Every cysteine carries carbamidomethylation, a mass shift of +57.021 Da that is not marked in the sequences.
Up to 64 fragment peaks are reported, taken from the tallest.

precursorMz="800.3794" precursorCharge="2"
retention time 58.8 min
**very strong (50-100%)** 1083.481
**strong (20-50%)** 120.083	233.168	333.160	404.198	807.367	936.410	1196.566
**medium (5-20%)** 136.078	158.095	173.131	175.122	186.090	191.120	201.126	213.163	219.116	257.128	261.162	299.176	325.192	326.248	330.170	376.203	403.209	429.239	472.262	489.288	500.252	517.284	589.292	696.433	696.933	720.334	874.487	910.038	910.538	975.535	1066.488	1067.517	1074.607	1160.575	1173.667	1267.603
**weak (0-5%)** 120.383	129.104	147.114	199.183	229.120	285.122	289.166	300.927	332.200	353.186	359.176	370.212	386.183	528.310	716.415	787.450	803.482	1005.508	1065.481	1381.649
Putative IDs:
* FANAIFESMWNNR (probable)
Chemical formula: C72H102N20O20S
Theoretical neutral mass: 1598.7300 Da
Mass error: +8.9 ppm
Matched intensity: 68%
Backbone bonds with an ion: 11 of 12
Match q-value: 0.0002
Observed mass: 1598.744 Da
Order not shown by the fragments: F1-A2
Fragment ions:
* 120.083 = imm(F)
* 158.095 = y1-NH3
* 175.122 = y1
* 186.090 = internal AN
* 191.120 = a2
* 219.116 = b2
* 233.168 = internal IF-CO
* 257.128 = internal ANA
* 261.162 = internal IF
* 289.166 = y2
* 299.176 = internal NAI
* 332.200 = internal AIF
* 333.160 = b3
* 370.212 = internal ANAI
* 376.203 = a4
* 386.183 = b4-H2O
* 403.209 = y3
* 404.198 = b4
* 489.288 = a5
* 500.252 = b5-NH3
* 517.284 = b5
* 589.292 = y4
* 720.334 = y5
* 807.367 = y6
* 936.410 = y7
* 1083.481 = y8
* 1196.566 = y9
* 1267.603 = y10
* 1381.649 = y11

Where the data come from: Experimental condition: material: bacterial cells; medium: meat simulation medium; time: exponential growth phase. The proteins were cleaved with trypsin. Acquisition details: instrument Q Exactive HF-X, fragmentation HCD.